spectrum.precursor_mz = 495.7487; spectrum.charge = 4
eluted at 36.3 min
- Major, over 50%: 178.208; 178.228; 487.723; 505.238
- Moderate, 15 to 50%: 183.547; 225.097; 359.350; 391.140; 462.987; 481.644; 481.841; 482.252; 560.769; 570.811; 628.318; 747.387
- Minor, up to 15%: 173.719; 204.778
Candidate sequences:
* SHQKPPQGMEIK(+114.04)SNER (fairly confident)
* SHQK(+114.04)PPQGMEIKSNER (doubtful)
PTMs: a diglycine remnant of ubiquitin on K12; Formula: C81H134N28O28S; Calculated monoisotopic mass: 1978.9643 Da; Precursor mass error: +0.7 ppm; Matched intensity: 38%; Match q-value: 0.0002; Protein match: Phosphoacetylglucosamine mutase (PGM3, O95394); Location: 256-271; Measured neutral mass: 1978.966 Da; Stretches of unproven order: S1-H2, Q3-E10, S13-R16
Ion assignments, taking the likeliest candidate:
505.238  y4
487.723  b9-17^2
225.097  b2
560.769  b10^2
747.387  y5

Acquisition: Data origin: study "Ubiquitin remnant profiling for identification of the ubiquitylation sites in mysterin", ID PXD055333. Origin (species): Homo sapiens. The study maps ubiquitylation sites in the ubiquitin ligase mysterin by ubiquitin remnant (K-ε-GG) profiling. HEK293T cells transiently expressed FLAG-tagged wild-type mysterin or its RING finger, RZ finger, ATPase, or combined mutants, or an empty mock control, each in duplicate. Sample details: strain: HEK293T; material: cells; genotype: mysterin RZ finger mutant (H4509A) overexpression; extract: K-ε-GG ubiquitin remnant peptide enrichment. Protease for the digest: trypsin. Setup: Orbitrap Fusion Lumos, HCD.